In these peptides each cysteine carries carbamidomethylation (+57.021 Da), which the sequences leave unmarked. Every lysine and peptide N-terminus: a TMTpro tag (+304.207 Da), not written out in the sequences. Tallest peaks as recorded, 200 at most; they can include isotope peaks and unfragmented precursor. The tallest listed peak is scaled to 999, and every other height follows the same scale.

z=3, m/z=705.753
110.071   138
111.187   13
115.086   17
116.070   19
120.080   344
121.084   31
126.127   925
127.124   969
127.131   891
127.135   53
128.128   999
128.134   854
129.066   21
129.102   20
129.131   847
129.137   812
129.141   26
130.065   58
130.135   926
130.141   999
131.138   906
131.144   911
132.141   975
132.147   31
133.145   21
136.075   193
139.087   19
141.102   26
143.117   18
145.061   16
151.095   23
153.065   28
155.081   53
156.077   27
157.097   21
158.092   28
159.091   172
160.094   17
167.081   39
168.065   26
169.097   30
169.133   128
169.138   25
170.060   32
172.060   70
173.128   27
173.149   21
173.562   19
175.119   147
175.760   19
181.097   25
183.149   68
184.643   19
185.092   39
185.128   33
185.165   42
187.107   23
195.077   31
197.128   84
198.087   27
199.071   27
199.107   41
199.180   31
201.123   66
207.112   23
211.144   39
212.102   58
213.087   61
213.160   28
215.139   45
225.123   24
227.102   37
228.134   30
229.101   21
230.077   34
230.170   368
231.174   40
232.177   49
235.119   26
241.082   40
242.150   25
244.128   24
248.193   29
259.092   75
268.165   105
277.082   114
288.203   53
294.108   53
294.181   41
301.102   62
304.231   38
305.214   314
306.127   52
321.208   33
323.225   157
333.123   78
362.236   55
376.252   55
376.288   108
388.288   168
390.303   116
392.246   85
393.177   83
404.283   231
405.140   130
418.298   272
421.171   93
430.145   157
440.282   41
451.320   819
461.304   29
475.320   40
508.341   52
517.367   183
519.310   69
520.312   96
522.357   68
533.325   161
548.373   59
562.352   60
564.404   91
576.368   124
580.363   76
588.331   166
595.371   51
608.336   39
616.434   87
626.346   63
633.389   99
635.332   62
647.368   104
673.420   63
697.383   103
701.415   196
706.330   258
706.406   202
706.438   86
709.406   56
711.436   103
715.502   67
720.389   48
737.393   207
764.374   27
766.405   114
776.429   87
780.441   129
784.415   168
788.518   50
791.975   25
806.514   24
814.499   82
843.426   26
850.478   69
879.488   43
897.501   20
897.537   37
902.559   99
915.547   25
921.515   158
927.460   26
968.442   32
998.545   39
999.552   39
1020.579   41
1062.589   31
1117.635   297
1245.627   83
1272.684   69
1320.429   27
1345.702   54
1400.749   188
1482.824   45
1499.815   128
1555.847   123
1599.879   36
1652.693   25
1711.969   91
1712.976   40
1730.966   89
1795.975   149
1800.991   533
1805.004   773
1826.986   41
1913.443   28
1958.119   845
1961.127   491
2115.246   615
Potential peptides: {"VLVVGAGGIGCELLK, carrying a sodium ion in place of a proton (+21.982 Da) at an undetermined site": "40%"}
Annotation: 126.127 reporter, 127.124 reporter, 127.131 reporter, 127.135 reporter, 128.128 reporter, 128.134 reporter, 129.131 reporter, 129.137 reporter, 129.141 reporter, 130.135 reporter, 130.141 reporter, 131.138 reporter, 131.144 reporter, 132.141 reporter, 132.147 reporter, 133.145 reporter, 305.214 cleaved tag, 376.288 a(1), 404.283 b(1), 451.320 y(1), 517.367 b(2), 564.404 y(2), 608.336 y(8)^2+, 616.434 b(3), 715.502 b(4), 1272.684 y(9), 1400.749 y(11), 1499.815 y(12), 1711.969 y(14), 1712.976 y(14) iso1, 2115.246 precursor

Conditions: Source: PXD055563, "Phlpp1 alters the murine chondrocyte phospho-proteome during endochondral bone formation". Organism(s): Mus musculus. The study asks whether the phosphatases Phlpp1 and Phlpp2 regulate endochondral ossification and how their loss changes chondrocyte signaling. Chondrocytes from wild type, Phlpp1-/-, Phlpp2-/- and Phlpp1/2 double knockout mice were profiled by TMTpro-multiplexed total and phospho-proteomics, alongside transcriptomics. Recorded for this sample: material: chondrocytes; extract: total protein (unenriched); fraction: 07. The protease used was trypsin. The data come from Orbitrap Fusion Lumos.